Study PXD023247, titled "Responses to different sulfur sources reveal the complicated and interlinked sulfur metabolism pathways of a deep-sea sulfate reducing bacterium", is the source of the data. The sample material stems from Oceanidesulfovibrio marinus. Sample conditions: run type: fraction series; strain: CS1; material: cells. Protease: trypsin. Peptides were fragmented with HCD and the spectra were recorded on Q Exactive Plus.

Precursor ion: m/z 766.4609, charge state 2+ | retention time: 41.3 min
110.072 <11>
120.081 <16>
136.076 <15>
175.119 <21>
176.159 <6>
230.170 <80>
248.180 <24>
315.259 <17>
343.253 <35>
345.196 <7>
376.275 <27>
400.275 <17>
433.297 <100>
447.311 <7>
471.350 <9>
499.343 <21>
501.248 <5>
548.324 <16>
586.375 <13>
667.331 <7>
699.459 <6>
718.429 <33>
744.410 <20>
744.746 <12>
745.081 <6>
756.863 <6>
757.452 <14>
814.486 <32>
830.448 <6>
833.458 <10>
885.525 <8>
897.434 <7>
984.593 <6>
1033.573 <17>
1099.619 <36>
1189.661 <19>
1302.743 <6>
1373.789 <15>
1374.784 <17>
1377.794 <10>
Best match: [TMT6plex]-IGVSLDAVDGK[TMT6plex]
Probability: 0.99
PTMs: a TMT 6/10/11-plex tag on the N-terminus and a TMT 6/10/11-plex tag on K11; Monoisotopic mass: 1530.9023 Da; Cleavages seen: 10 of 10; Species: Oceanidesulfovibrio marinus; Precursor neutral mass: 1530.907 Da; Order taken from the database: none
Labelled peaks: 376.275 = y1, 433.297 = y2, 548.324 = y3, 718.429 = y5, 833.458 = y6, 1033.573 = y8, 1189.661 = y10, 343.253 = b1, 400.275 = b2, 499.343 = b3, 586.375 = b4, 699.459 = b5, 814.486 = b6, 885.525 = b7, 984.593 = b8, 1099.619 = b9, 315.259 = a1, 471.350 = a3, 757.452 = prec-H2O++, 230.170 = intact tag